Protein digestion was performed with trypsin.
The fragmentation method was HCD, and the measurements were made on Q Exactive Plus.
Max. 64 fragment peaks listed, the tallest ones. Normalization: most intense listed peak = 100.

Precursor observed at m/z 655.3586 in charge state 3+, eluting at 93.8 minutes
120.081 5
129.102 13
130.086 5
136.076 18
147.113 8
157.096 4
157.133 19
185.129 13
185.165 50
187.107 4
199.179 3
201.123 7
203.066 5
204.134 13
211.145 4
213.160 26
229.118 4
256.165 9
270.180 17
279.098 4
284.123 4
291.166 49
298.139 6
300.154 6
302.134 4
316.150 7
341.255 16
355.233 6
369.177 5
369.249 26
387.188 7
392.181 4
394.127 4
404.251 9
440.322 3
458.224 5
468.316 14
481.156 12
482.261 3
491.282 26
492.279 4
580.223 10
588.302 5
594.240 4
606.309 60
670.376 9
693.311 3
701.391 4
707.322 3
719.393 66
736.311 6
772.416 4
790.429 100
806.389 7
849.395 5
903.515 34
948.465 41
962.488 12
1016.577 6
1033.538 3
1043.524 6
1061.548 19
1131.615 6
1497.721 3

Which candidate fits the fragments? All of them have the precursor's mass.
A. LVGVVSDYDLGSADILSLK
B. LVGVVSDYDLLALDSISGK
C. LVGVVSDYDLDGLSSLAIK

Answer: B
Matched b and y fragment ions: 10 for A, 17 for B and 10 for C.

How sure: very strong, 99%
Ions assigned:
m/z 129.102: y1-H2O
m/z 130.086: y1-NH3
m/z 136.076: Imm-Y
m/z 147.113: y1
m/z 157.096: internal-VG
m/z 157.133: internal-LA-CO
m/z 185.129: internal-LA
m/z 185.165: a2
m/z 187.107: y2-NH3
m/z 201.123: internal-SI
m/z 203.066: internal-SD
m/z 204.134: y2
m/z 213.160: b2
m/z 229.118: internal-DL
m/z 256.165: internal-VGV
m/z 270.180: b3
m/z 279.098: internal-DY
m/z 284.123: internal-VSD-H2O
m/z 291.166: y3
m/z 298.139: internal-LDS-H2O
m/z 300.154: internal-ALD
m/z 302.134: internal-VSD
m/z 316.150: internal-LDS
m/z 341.255: a4
m/z 355.233: internal-VGVV
m/z 369.249: b4
m/z 387.188: internal-ALDS
m/z 392.181: internal-YDL
m/z 394.127: internal-DYD
m/z 404.251: y4
m/z 440.322: a5
m/z 468.316: b5
m/z 481.156: internal-SDYD
m/z 491.282: y5
m/z 588.302: y6-H2O
m/z 606.309: y6
m/z 670.376: b7
m/z 719.393: y7
m/z 772.416: y8-H2O
m/z 790.429: y8
m/z 903.515: y9
m/z 948.465: b9
m/z 1061.548: b10
m/z 1131.615: y11